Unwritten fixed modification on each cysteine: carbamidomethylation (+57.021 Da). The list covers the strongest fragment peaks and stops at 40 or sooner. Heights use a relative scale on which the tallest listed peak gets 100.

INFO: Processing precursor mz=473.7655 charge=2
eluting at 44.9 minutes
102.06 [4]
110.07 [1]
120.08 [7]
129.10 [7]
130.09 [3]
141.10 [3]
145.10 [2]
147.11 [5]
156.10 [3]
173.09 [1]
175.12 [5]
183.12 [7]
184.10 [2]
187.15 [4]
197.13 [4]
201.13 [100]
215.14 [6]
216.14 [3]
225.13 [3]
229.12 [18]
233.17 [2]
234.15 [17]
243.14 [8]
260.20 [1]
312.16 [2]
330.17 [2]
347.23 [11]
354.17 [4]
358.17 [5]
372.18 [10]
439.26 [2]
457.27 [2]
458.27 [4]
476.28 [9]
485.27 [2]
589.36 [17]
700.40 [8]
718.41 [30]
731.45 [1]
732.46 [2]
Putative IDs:
- DLEIEISK - high
Modified residues: none
Formula: C41H71N9O16
Theoretical neutral mass: 945.5019 Da
Mass error: +15.4 ppm
Bonds covered: 6 of 7
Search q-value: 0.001
Measured neutral mass: 945.516 Da
Residues whose order the peaks leave open: D1-L2
Explained peaks: 102.06 is E immonium; 129.10 is y1-H2O; 130.09 is y1-NH3; 147.11 is y1; 201.13 is a2; 215.14 is internal LE-CO; 216.14 is y2-H2O; 225.13 is internal LE-H2O; 229.12 is b2; 234.15 is y2; 243.14 is internal LE; 330.17 is a3; 347.23 is y3; 354.17 is internal EIE-H2O; 358.17 is b3; 372.18 is internal EIE; 458.27 is y4-H2O; 476.28 is y4; 485.27 is internal LEIE; 589.36 is y5; 700.40 is y6-H2O; 718.41 is y6

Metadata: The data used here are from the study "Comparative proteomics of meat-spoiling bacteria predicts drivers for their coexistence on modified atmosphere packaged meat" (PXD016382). Sample conditions: material: bacterial cells; medium: meat simulation medium; time: exponential growth phase. Proteolysis was carried out with trypsin. Peptides were fragmented with HCD and the spectra were recorded on Q Exactive HF-X.